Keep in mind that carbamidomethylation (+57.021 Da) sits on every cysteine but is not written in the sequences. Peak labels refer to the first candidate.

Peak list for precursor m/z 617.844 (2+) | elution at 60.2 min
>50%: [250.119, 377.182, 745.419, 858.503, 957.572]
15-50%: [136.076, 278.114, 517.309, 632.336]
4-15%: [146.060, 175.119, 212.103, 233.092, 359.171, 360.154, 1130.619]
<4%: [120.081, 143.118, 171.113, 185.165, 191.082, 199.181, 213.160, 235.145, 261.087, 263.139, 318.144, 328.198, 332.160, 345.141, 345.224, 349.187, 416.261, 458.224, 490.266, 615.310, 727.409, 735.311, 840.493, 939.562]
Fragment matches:
- 175.12: y1 +R
- 345.22: y3 +GI
- 416.26: y4 +A
- 517.31: y5 +T
- 632.34: y6 +D
- 745.42: y7 +I
- 858.50: y8 +L
- 957.57: y9 +V
- 278.11: b2 +NY
- 377.18: b3 +V
- 490.27: b4 +L
- 328.20: y3-NH3
- 615.31: y6-NH3
- 727.41: y7-H2O
- 840.49: y8-H2O
- 939.56: y9-H2O
- 261.09: b2-NH3
- 359.17: b3-H2O
- 360.15: b3-NH3
- 250.12: a2
- 349.19: a3
- 143.12: int GI-CO
- 171.11: int GI
- 185.17: int VL-CO
- 213.16: int VL
- 235.15: int YV-CO
- 263.14: int YV
- 345.14: int DTAG
- 136.08: immonium Y
Possible identities: {"NYVLIDTAGIR": 0.99}
Modifications: none
Chemical formula: C55H91N15O17
Explained intensity: 92%
Cleavages seen: 8 of 10
Protein match: GTPase Der (der, A0A857DK78)
Location: 227-237
Protein's organism: Dehalobacter restrictus
Precursor neutral mass: 1233.673 Da
Residues whose order the peaks leave open: N1-Y2, G9-I10

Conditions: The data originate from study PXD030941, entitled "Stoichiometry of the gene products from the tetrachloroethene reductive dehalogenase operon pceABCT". The sample derives from Dehalobacter restrictus. Protein digestion was performed with trypsin. Acquisition details: instrument Orbitrap Exploris 480, fragmentation HCD.